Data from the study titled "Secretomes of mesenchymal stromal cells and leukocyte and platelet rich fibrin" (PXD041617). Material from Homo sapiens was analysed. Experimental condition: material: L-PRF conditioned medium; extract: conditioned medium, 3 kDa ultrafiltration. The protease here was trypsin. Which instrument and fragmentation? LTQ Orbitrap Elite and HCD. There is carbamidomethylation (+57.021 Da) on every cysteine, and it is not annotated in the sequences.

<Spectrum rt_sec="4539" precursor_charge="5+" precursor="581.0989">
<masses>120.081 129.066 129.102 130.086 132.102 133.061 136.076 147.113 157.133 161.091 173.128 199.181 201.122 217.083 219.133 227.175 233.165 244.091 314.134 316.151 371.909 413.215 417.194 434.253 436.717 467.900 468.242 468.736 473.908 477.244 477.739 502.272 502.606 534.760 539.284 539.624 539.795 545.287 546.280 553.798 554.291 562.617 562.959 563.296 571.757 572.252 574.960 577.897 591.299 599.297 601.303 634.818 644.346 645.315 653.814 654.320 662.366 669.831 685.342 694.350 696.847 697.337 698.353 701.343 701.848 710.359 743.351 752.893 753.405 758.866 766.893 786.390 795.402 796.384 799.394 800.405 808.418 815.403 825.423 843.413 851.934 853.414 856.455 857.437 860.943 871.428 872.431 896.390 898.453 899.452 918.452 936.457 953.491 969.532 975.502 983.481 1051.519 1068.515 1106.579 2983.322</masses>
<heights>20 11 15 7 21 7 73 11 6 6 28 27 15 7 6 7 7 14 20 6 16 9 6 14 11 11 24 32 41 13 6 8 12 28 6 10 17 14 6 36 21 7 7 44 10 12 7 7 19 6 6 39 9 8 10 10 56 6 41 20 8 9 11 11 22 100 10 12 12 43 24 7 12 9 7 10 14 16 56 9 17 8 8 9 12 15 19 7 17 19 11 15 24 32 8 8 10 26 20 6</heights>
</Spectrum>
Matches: {"LLRFQSSHHPTDITSLDQYVERMK": "99%"}
Mods: none | Share of listed intensity explained: 65% | Bonds covered: 15 of 23 | From protein: Endoplasmin (HSP90B1, P14625) | Taxon: Homo sapiens | Order not fixed by the main ion series: R3-H8, P10-T11, R22-M23
Fragment ions: 710.36 -> b12 2+, 136.08 -> Imm-Y, 662.37 -> y5, 825.42 -> y6, 563.30 -> y4, 685.34 -> y11 2+, 473.91 -> b12 3+, 634.82 -> y10 2+, 553.80 -> b9 2+, 969.53 -> b8, 468.74 -> y7-NH3 2+, 534.76 -> y8 2+, 173.13 -> internal-SL-CO, 199.18 -> a2, 1068.52 -> y8, 953.49 -> y7, 468.24 -> y7-H2O 2+, 766.89 -> b13 2+, 701.85 -> b12-NH3 2+, 1106.58 -> b9, 120.08 -> Imm-F, 314.13 -> internal-PTD, 591.30 -> y9 2+, 898.45 -> y15 2+, 851.93 -> b15-H2O 2+, 129.10 -> y1-H2O, 936.46 -> y7-NH3, 201.12 -> internal-SL, 545.29 -> b14 3+, 808.42 -> b14-H2O 2+, 434.25 -> y3, 244.09 -> internal-DQ, 477.24 -> y7 2+, 860.94 -> b15 2+, 147.11 -> y1, 701.34 -> b12-H2O 2+, 413.22 -> y6 2+, 644.35 -> y5-H2O, 799.39 -> y13 2+, 130.09 -> y1-NH3, 227.18 -> b2, 217.08 -> internal-TD, 316.15 -> internal-SLD, 417.19 -> internal-ERM, 546.28 -> y4-NH3, 599.30 -> y15 3+